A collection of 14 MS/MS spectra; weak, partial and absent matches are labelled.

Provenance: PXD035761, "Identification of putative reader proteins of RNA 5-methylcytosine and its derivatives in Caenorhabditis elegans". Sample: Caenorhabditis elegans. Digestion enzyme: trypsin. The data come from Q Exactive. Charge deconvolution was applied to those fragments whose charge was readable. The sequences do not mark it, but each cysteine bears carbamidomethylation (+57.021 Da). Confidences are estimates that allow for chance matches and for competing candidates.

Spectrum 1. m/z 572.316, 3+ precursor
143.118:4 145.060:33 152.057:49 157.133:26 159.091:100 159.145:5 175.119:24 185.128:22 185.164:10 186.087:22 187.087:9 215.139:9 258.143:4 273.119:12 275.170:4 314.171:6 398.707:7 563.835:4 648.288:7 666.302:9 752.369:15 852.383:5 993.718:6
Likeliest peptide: none found

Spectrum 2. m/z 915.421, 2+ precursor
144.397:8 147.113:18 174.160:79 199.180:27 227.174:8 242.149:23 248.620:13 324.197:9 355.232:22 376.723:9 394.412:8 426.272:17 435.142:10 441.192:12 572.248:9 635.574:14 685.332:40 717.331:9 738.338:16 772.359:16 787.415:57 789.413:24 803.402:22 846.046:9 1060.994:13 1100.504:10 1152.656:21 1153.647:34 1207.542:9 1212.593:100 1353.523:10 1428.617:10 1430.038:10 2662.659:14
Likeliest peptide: no reliable match

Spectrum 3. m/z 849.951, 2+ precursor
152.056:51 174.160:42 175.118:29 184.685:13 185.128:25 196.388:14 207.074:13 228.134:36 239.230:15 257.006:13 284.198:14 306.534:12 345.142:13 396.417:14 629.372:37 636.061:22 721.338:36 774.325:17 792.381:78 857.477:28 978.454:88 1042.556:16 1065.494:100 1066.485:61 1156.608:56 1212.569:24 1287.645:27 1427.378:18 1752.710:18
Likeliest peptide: AIVQMNNADIGGQIVR
Probability correct: 0.99
Competing matches: none
Theoretical neutral mass: 1697.8883 Da; Species: Caenorhabditis elegans; Order not shown by the fragments: A1-I2, N7-A8, D9-I10, G11-V15
Peak assignments: y(1) = 175.118, b(2) = 185.128, int. IGG = 228.134, b(3) = 284.198, y(6) = 629.372, y(8) = 857.477, y(10) = 1042.556, y(11) = 1156.608, y(12) = 1287.645

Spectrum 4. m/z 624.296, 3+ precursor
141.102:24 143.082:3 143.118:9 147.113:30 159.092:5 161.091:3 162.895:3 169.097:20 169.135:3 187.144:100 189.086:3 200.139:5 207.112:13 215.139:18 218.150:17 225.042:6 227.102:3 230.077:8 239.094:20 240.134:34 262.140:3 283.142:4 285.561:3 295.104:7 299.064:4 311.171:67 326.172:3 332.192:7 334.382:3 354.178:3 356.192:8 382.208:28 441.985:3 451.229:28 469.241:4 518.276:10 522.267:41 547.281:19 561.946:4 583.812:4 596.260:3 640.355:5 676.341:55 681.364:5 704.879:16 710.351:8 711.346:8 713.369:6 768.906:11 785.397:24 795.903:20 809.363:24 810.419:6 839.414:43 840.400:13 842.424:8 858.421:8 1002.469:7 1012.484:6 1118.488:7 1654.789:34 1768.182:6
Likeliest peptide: unidentified

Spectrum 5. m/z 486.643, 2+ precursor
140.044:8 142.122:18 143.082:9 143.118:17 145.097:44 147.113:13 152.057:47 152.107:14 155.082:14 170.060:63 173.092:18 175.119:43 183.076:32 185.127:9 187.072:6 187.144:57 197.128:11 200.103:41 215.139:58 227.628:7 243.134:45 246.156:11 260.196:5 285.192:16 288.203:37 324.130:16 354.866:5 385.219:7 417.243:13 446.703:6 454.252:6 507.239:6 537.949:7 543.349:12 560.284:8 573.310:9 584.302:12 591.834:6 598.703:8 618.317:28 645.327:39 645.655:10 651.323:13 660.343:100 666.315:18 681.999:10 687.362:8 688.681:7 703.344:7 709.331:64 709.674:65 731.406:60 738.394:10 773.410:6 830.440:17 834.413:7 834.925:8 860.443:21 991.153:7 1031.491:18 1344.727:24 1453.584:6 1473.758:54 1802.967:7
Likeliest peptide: no confident match

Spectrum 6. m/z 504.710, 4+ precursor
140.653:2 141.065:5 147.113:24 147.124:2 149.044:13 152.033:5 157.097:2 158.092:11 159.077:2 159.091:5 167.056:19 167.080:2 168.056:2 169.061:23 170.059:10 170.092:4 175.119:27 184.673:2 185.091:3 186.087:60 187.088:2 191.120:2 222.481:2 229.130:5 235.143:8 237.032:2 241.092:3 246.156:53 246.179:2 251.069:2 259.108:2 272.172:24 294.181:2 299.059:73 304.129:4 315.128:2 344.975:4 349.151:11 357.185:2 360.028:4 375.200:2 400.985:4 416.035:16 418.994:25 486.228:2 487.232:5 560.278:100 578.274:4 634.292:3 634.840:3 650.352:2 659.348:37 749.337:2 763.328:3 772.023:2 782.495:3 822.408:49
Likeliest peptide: unassigned

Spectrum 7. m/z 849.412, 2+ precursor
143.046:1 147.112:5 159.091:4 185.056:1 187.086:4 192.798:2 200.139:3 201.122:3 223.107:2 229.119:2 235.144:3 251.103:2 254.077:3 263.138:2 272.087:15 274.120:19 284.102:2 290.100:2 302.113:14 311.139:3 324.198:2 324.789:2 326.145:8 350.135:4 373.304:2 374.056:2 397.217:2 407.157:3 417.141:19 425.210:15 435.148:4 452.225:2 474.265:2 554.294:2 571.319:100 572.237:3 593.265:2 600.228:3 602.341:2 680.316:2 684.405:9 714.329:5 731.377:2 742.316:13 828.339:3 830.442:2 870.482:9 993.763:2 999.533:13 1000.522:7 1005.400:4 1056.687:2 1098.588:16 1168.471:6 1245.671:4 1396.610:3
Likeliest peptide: no peptide assigned

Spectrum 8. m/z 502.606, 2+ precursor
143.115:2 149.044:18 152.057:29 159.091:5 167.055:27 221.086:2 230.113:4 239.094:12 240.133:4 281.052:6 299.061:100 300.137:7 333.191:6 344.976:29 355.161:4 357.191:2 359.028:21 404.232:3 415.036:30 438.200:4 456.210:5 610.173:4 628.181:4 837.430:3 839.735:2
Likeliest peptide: no peptide assigned

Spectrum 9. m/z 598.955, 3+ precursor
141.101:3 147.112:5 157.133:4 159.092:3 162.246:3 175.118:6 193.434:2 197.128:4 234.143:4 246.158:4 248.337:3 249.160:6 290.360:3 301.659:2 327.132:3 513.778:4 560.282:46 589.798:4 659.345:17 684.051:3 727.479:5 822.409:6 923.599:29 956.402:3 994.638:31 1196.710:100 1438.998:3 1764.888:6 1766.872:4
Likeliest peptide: unidentified

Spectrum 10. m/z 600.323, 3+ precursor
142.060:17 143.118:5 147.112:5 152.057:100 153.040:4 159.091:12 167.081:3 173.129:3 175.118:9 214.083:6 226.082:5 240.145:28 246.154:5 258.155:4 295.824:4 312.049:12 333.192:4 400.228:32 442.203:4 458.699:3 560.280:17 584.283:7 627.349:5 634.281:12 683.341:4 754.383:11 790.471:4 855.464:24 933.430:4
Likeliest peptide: unknown

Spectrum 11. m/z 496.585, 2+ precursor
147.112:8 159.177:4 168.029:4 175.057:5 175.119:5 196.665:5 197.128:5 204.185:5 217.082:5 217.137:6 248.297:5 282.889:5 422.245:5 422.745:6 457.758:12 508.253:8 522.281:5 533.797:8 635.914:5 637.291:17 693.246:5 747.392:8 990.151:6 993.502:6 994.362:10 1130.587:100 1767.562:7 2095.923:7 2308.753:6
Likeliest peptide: unassigned

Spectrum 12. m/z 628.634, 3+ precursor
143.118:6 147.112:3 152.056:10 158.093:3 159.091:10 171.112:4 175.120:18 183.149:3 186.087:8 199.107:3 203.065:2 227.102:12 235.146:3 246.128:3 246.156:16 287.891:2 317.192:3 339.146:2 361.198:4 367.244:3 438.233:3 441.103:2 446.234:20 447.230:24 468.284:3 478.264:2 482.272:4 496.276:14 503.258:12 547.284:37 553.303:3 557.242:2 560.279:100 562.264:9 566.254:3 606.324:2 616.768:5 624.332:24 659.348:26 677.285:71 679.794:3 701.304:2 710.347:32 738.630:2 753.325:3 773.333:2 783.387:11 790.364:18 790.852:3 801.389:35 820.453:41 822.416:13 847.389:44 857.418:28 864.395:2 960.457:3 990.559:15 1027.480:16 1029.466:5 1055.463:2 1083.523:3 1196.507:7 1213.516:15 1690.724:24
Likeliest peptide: no peptide assigned

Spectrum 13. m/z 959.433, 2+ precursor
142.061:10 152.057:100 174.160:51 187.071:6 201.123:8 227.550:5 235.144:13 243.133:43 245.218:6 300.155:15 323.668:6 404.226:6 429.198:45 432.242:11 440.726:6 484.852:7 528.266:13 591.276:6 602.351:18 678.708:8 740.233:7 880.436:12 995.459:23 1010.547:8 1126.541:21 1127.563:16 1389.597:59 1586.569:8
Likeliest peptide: no reliable match

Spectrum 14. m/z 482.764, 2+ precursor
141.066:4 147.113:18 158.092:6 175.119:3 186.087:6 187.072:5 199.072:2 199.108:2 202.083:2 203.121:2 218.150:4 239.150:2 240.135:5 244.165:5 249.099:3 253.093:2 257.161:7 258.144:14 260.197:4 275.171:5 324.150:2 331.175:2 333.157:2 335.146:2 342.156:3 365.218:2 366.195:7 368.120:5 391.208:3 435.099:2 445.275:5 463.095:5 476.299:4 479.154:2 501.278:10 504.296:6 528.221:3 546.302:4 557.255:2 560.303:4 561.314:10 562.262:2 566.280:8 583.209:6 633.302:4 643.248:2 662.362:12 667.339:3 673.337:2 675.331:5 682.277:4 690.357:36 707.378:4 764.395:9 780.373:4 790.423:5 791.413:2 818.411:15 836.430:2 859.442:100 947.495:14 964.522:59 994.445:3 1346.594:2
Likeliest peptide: RFSIGEQK
Probability correct: 0.85
Competing matches: none
Theoretical neutral mass: 963.5138 Da; Species: Caenorhabditis elegans; Order not shown by the fragments: R1-F2
Peak assignments: y(1) = 147.113, y(2)-H2O = 257.161, y(2)-NH3 = 258.144, y(2) = 275.171, y(6)++ = 331.175, b(3) = 391.208, a(4) = 476.299, b(4) = 504.296, b(5) = 561.314, a(6) = 662.362, b(6)-NH3 = 673.337, b(6) = 690.357, a(7) = 790.423, b(7) = 818.411, precursor = 964.522